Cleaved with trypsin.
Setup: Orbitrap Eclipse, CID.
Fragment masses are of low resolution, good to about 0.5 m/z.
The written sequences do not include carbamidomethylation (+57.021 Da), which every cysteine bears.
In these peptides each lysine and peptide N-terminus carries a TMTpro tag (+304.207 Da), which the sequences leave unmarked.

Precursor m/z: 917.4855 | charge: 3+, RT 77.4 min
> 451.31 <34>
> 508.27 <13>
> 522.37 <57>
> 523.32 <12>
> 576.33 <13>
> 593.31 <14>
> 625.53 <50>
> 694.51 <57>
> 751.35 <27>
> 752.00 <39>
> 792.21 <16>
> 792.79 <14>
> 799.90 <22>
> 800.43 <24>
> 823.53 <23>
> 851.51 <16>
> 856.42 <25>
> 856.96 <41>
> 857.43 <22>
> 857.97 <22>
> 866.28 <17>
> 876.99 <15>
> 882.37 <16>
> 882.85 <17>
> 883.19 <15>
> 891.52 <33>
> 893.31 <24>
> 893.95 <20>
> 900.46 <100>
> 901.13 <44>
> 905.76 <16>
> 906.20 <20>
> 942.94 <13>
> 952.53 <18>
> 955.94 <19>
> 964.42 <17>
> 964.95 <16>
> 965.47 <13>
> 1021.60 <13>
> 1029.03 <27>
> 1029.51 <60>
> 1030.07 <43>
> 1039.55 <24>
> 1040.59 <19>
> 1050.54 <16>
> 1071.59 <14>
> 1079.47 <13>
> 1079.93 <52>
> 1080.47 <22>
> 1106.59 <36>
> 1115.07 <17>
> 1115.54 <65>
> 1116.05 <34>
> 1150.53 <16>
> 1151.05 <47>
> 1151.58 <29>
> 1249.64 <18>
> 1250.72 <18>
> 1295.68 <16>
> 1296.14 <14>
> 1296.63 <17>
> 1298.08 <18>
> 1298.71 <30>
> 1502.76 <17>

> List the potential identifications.
1. RDGFELTYTNPLSEETAAK: 0.99

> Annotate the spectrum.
{"451.31": "y1", "522.37": "y2", "523.32": "y2 M+1", "576.33": "b2", "593.31": "y3", "625.53": "y9²⁺", "694.51": "y4 or b9²⁺", "751.35": "b10²⁺", "799.90": "b11²⁺", "823.53": "y5", "900.46": "b13²⁺", "952.53": "y6", "964.42": "b14²⁺", "1021.60": "y7-H2O", "1029.51": "b15²⁺", "1039.55": "y7", "1040.59": "y7 M+1", "1079.93": "b16²⁺", "1115.54": "b17²⁺", "1151.05": "b18²⁺", "1249.64": "y9"}

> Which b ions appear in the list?
b2, b10, b11, b13, b14, b15, b16, b17 and b18.

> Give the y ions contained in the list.
y1, y2, y3, y5, y6, y7 and y9.

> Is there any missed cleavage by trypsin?
Cleavage did not occur after R1; the total is 1.